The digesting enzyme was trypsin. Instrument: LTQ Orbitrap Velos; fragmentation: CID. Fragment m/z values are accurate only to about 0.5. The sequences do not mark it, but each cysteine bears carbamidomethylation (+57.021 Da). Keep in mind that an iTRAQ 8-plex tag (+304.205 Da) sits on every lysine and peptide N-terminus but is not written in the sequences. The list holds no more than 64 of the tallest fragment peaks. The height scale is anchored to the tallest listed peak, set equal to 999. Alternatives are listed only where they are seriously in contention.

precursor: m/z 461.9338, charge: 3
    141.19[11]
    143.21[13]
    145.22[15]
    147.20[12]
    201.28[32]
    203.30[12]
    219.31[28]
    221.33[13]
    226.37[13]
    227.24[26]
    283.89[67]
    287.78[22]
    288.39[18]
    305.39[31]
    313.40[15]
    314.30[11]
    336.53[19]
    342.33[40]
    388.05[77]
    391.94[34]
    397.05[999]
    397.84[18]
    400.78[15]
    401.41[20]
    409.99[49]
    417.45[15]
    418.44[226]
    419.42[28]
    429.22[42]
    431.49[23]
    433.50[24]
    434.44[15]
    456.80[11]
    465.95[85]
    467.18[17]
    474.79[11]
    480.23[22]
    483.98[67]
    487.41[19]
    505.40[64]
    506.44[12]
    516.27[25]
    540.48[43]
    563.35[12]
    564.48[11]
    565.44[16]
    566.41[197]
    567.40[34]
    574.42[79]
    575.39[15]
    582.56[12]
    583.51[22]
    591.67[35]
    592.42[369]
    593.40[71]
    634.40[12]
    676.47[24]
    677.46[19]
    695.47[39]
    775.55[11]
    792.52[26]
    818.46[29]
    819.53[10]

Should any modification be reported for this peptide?
No, none to report.

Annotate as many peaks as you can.
y2 +DK 566.41
y3 +E 695.47
y4 +P 792.52
y4^2 397.05
y6^2 +SS 483.98
b1 +I 418.44
b2 +S 505.40
b3 +S 592.42
b5 +PE 818.46
b3-H2O 574.42
b1+i 419.42
b2+i 506.44
y2+i 567.40
b3-H2O+i 575.39
b3+i 593.40
b5+i 819.53

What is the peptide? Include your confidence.
ISSPEDK
Certainty: 99%

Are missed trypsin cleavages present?
Missed cleavages: none.

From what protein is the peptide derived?
Nuclear receptor binding SET domain protein 2 (Nsd2, D4A9J4, Rattus norvegicus), residues 192 to 198; it is shared, with other genes numbering 1.

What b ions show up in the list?
b1, b2, b3 and b5.

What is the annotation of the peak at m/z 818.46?
The identity of the m/z 818.46 peak is b5: the first 5 residues (ISSPE), charge 1+.